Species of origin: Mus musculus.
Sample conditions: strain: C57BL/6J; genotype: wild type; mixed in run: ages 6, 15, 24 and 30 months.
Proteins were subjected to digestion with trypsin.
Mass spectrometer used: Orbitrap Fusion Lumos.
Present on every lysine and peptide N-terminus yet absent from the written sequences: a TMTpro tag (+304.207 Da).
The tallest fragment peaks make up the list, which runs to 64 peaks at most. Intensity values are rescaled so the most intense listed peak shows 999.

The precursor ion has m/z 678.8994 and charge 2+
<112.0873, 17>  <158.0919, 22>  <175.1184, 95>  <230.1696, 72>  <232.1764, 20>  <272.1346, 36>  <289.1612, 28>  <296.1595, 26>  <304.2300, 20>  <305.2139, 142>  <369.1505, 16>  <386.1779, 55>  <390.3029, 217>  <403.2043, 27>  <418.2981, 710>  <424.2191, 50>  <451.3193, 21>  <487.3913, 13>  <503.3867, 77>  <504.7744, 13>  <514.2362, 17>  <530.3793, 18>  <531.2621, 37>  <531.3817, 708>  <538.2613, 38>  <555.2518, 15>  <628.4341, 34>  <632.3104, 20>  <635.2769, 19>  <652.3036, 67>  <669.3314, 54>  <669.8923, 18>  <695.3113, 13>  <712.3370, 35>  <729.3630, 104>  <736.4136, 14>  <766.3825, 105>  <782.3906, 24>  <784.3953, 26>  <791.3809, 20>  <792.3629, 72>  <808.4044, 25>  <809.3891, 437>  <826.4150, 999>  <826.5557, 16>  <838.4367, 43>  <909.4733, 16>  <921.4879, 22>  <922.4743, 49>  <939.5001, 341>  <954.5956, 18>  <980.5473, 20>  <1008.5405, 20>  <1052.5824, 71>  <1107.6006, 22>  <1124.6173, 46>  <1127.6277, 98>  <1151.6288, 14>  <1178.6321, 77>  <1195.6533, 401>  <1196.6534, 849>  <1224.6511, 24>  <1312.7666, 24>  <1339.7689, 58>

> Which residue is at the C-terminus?
The residue is arginine (R).

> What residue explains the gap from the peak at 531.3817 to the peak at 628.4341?
gap=97.0524; residue=proline (P); residue mass=97.0528

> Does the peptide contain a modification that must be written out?
No.

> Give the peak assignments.
175.1184 y1 +R | 289.1612 y2 +N | 403.2043 y3 +N | 531.2621 y4 +Q | 632.3104 y5 +T | 729.3630 y6 +P | 826.4150 y7 +P | 939.5001 y8 +L | 418.2981 b1 +L | 531.3817 b2 +L | 628.4341 b3 +P | 954.5956 b6 +PTQ | 158.0919 y1-17 | 272.1346 y2-17 | 386.1779 y3-17 | 514.2362 y4-17 | 712.3370 y6-17 | 808.4044 y7-18 | 809.3891 y7-17 | 921.4879 y8-18 | 922.4743 y8-17 | 390.3029 a1 | 503.3867 a2 | 669.8923 parent-18^2 | 296.1595 int(PPT) | 424.2191 int(PPTQ) | 538.2613 int(PPTQN) | 555.2518 int(PTQNN) | 652.3036 int(PPTQNN) | 112.0873 imm(R-17) | 305.2139 intact tag

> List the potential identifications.
1. LLPPTQNNR	99%